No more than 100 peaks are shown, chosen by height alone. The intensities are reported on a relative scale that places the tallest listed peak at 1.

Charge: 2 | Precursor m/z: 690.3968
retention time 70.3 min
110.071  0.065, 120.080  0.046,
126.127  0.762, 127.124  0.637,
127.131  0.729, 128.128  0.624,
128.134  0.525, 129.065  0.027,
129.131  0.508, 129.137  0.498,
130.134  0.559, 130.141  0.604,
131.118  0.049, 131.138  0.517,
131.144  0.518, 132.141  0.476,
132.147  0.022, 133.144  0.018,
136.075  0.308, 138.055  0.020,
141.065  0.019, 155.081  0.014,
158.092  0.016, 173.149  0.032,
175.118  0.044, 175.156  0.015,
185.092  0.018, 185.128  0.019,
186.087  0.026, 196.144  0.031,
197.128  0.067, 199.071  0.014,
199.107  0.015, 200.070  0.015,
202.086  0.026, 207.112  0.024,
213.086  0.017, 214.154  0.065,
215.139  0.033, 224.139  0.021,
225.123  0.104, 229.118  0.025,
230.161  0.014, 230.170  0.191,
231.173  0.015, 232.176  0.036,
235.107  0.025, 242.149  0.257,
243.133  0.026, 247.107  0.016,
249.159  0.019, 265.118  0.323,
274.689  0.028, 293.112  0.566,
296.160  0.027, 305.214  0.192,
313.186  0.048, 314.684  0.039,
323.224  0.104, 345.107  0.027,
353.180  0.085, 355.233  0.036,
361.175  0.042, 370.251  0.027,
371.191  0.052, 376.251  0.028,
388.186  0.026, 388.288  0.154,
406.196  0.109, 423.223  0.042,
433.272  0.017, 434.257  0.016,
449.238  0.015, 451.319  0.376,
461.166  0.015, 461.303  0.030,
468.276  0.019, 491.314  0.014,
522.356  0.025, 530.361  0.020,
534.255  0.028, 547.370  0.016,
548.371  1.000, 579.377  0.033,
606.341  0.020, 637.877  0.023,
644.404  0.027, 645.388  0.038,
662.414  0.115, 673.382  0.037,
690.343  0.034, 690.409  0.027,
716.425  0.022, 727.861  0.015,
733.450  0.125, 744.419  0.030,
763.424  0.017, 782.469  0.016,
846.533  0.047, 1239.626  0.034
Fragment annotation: 126.13 -> reporter, 127.12 -> reporter, 127.13 -> reporter, 128.13 -> reporter, 128.13 -> reporter, 129.13 -> reporter, 129.14 -> reporter, 130.13 -> reporter, 130.14 -> reporter, 131.14 -> reporter, 131.14 -> reporter, 132.14 -> reporter, 132.15 -> reporter, 133.14 -> reporter, 136.08 -> imm Y, 158.09 -> internal AN-CO, 185.13 -> internal LA, 186.09 -> internal AN, 214.15 -> internal LQ-CO, 215.14 -> internal EL-CO, 225.12 -> internal EL-H2O, 242.15 -> internal LQ, 243.13 -> internal EL, 265.12 -> a2, 293.11 -> b2, 305.21 -> intact tag, 313.19 -> internal QLA, 353.18 -> internal ELQ-H2O, 355.23 -> internal LQL, 371.19 -> internal ELQ, 388.19 -> b3-H2O, 406.20 -> b3, 451.32 -> y1, 530.36 -> y2-H2O, 534.26 -> b4, 548.37 -> y2, 644.40 -> y3-H2O, 645.39 -> y3-NH3, 662.41 -> y3, 716.43 -> y4-NH3, 733.45 -> y4, 846.53 -> y5
Best match: YELQLANPK(tmtpro), probability 99%
Modified residues: a TMTpro tag on K9
Monoisotopic mass: 1378.7781 Da
Bond coverage: 7 of 8
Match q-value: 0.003
From protein: Pre-mRNA-processing-splicing factor 8 (Prpf8, Q99PV0)
Location: 2294-2302
Taxon: Mus musculus
Neutral mass: 1378.779 Da
Order not shown by the fragments: Y1-E2

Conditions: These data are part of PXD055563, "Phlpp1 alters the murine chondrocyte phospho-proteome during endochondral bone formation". The specimen is from Mus musculus. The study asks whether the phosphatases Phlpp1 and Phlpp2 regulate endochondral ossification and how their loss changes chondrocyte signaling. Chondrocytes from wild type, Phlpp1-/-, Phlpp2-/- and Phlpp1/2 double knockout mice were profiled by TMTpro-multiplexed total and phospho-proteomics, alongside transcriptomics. Sample details: material: chondrocytes; extract: total protein (unenriched); fraction: 11. Digestion of the proteins employed trypsin. The data come from Orbitrap Fusion Lumos.